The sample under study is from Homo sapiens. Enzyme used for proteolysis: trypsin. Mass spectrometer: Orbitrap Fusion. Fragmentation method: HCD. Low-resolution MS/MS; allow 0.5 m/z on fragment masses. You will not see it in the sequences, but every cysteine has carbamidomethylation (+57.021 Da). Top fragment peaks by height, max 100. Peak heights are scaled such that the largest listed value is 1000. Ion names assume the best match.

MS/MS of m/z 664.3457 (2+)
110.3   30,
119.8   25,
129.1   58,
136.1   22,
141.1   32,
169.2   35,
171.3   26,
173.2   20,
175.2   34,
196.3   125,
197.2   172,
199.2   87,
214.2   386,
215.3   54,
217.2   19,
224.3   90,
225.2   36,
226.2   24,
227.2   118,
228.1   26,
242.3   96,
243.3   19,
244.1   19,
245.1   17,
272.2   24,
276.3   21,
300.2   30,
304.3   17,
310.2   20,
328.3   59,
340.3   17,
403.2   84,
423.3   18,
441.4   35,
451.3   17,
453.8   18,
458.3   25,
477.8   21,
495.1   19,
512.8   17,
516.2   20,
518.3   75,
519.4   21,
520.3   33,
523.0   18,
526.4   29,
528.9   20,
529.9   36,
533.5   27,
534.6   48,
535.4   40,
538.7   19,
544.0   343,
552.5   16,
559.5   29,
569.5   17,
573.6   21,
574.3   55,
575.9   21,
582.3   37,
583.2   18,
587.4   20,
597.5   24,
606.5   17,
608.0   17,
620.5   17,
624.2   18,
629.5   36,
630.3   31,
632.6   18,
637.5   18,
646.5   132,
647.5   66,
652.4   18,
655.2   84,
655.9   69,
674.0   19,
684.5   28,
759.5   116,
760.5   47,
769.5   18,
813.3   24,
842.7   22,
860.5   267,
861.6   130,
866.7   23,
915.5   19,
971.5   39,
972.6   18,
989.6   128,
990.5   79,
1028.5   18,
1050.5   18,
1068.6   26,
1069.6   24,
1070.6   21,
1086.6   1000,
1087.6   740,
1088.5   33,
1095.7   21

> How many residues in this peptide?
The peptide is 11 residues long.

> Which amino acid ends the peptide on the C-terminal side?
Arginine, symbol R.

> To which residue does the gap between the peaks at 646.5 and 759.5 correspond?
The gap is 113.0, which matches leucine or isoleucine (L/I), residue mass 113.1.

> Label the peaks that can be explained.
175.2: y1 +R
304.3: y2 +E
403.2: y3 +V
518.3: y4 +D
646.5: y5 +Q
759.5: y6 +I
860.5: y7 +T
989.6: y8 +E
1086.6: y9 +P
544.0: y9^2
242.3: b2 +QL
629.5: y5-NH3
971.5: y8-H2O
1068.6: y9-H2O
224.3: b2-H2O
214.2: a2
655.2: parent-H2O^2
519.4: y4+i
647.5: y5+i
760.5: y6+i
861.6: y7+i
990.5: y8+i
1087.6: y9+i

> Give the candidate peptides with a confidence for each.
QLPETIQDVER (0.99)